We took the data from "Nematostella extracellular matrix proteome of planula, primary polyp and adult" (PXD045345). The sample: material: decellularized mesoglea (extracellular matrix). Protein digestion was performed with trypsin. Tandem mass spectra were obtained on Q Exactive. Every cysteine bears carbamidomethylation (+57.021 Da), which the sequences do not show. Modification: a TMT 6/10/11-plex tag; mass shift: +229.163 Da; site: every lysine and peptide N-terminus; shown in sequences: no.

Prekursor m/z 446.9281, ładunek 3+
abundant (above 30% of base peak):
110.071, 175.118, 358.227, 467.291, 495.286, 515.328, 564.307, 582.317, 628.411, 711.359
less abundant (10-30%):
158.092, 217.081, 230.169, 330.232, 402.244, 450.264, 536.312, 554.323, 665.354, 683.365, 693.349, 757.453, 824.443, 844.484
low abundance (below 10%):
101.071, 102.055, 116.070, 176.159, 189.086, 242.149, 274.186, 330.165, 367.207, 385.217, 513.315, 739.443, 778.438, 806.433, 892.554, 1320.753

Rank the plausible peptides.
QHSELLQVR
Certainty: 99%

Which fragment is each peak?
y1 175.12, y2 274.19, y3 402.24, y4 515.33, y5 628.41, y6 757.45, y7 844.48, b1 358.23, b2 495.29, b3 582.32, b4 711.36, b5 824.44, y1-17 158.09, y3-17 385.22, y6-18 739.44, b3-18 564.31, b4-18 693.35, b5-18 806.43, a1 330.23, a2 467.29, a3 554.32, a4 683.37, int. SE-28 189.09, int. SE 217.08, int. LQ 242.15, int. SEL 330.17, Imm-Q 101.07, Imm-E 102.06, Imm-H 110.07, cleaved tag 230.17

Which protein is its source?
GB1/RHD3-type G domain-containing protein (NEMVEDRAFT_v1g99345, A7RZT7), residues 219 to 227.